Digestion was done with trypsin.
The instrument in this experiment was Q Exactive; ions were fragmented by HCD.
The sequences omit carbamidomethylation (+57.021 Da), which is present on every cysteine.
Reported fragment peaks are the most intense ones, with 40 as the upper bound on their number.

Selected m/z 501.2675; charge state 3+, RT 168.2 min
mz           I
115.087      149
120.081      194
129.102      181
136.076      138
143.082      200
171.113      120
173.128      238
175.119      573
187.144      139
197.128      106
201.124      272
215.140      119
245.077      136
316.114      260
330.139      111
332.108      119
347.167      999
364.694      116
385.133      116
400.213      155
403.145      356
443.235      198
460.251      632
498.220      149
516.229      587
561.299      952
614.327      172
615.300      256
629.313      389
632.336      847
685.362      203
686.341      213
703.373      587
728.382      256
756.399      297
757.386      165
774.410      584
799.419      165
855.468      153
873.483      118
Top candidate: ITDDALVAAATLGDR
Reliability: 80%
Also possible: ISDEALVAAATLGDR (10%)
Neutral mass: 1500.781 Da
Annotated peaks (first sequence): internal-AA-CO at 115.087, internal-AA at 143.082, internal-VA at 171.113, y1 at 175.119, a2 at 187.144, b2-H2O at 197.128, b2 at 215.140, y3-NH3 at 330.139, internal-TDD at 332.108, y3 at 347.167, internal-TDDA at 403.145, y4 at 460.251, b5-H2O at 498.220, b5 at 516.229, y5 at 561.299, y6-H2O at 614.327, b6 at 629.313, y6 at 632.336, y7-H2O at 685.362, y7-NH3 at 686.341, y7 at 703.373, b7 at 728.382, y8-H2O at 756.399, y8-NH3 at 757.386, y8 at 774.410, b8 at 799.419, y9-H2O at 855.468, y9 at 873.483